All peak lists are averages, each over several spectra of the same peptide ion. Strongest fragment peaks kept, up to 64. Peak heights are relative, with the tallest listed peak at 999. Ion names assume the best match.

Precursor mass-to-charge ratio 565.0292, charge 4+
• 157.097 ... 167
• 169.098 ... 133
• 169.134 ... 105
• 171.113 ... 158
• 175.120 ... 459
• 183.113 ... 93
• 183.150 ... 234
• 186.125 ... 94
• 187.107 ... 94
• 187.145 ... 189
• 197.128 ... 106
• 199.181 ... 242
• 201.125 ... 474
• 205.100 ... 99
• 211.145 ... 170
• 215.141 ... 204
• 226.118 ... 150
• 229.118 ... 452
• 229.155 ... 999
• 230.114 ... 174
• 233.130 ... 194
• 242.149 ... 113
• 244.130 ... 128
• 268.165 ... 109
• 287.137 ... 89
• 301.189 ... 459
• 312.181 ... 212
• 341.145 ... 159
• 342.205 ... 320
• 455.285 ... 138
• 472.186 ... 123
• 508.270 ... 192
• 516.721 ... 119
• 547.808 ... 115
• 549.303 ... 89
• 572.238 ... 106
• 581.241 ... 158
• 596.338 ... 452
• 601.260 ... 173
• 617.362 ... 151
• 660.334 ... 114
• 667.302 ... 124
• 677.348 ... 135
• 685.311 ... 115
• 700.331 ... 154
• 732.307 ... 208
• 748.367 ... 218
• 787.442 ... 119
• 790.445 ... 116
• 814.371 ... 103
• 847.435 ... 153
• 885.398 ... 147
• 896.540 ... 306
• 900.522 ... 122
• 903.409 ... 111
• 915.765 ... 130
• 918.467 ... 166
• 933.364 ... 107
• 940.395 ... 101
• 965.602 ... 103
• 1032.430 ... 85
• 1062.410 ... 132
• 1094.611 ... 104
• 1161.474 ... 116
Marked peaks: 175.120 is y1, 201.125 is a2, 229.118 is b2, 287.137 is int GQT, 312.181 is y2, 342.205 is b3, 455.285 is b4, 572.238 is y7-H2O++, 581.241 is y7++, 1062.410 is y6, 1161.474 is y7
Proposed sequence: VELLIGQTLEVDC[Glutathione]NLHR 0.90
Modifications: glutathionylation on C13
Chemical formula: C94H157N27O33S2
Theoretical neutral mass: 2256.0879 Da
Matched intensity: 23%
Bond coverage: 7 of 16
Protein: Ecotin (eco, P23827)
Protein's organism: Escherichia coli
Residues whose order the peaks leave open: V1-E2, I5-E10, D12-L15

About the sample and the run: Material from Escherichia coli was analysed. The spectra were recorded with HCD fragmentation.